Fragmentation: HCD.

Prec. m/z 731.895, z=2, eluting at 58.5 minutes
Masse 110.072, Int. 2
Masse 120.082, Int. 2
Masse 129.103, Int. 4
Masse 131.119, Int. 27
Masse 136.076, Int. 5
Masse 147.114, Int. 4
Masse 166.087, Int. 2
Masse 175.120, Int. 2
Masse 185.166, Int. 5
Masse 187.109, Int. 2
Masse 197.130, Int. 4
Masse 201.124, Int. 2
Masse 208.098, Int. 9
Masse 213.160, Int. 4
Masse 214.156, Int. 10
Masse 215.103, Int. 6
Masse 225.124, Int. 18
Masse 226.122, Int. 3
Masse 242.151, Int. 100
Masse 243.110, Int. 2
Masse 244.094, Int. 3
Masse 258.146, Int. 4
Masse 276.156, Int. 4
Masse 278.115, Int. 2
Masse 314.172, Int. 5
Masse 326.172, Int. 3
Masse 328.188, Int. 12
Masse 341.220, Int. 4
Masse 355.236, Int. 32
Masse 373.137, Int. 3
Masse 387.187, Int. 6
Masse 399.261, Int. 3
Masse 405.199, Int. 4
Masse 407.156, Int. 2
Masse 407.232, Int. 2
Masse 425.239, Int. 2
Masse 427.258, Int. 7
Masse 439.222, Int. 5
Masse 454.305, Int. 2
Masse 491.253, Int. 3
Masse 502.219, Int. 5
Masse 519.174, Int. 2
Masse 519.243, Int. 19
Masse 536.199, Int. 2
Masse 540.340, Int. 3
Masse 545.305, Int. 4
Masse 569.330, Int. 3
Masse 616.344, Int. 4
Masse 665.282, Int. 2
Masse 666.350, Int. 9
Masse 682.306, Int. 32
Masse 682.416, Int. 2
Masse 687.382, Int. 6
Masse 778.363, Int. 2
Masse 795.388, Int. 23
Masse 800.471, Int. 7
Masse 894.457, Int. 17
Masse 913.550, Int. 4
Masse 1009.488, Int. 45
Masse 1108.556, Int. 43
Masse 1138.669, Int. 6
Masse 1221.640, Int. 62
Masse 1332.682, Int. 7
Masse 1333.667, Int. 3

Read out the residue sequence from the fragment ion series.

Neutral mass 1461.775 Da (precursor m/z 731.895, 2+).

The y ladder begins at 19.018 (water plus a proton) and is read from the C-terminus:
y1 147.114: +128.096 = K
y2 276.156: +129.042 = E
y3 405.199: +129.043 = E
y4 519.243: +114.044 = N
y5 682.306: +163.063 = Y
y6 795.388: +113.082 = L/I
y7 894.457: +99.069 = V
y8 1009.488: +115.031 = D
y9 1108.556: +99.068 = V
y10 1221.640: +113.084 = L/I
Difference between MH+ and the last y ion: 241.14 = a gap that may be L/I + Q (this step gives no order)

b ions: N-terminus first, starting mass one proton (1.007):
b2 242.151: +241.144 = a gap that may be L/I + Q (this step gives no order)
b3 355.236: +113.085 = L/I
b4 454.305: +99.069 = V
b5 569.330: +115.025 = D

Partial sequence: <gap 241.144>LVDVLYNEEK. Each L may be isoleucine.

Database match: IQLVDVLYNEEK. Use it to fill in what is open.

IQ weighs 241.143, for the gap of 241.144.
The whole peptide comes to 1461.772 Da, against 1461.775 measured.

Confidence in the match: almost certain
Annotation: 147.11 = y1, 276.16 = y2, 405.20 = y3, 519.24 = y4, 682.31 = y5, 795.39 = y6, 894.46 = y7, 1009.49 = y8, 1108.56 = y9, 1221.64 = y10, 242.15 = b2, 355.24 = b3, 454.31 = b4, 569.33 = b5, 129.10 = y1-H2O, 258.15 = y2-H2O, 387.19 = y3-H2O, 502.22 = y4-NH3, 665.28 = y5-NH3, 778.36 = y6-NH3, 439.22 = y7-NH3++, 1332.68 = y11-NH3, 666.35 = y11-H2O++, 225.12 = b2-NH3, 214.16 = a2, 185.17 = int LV-CO, 187.11 = int VD-CO, 213.16 = int LV, 215.10 = int VD, 244.09 = int NE, 278.12 = int YN, 314.17 = int VDV, 328.19 = int LVD, 341.22 = int QLV, 373.14 = int NEE, 407.16 = int YNE, 427.26 = int LVDV, 491.25 = int DVLY, 536.20 = int YNEE, 136.08 = immonium Y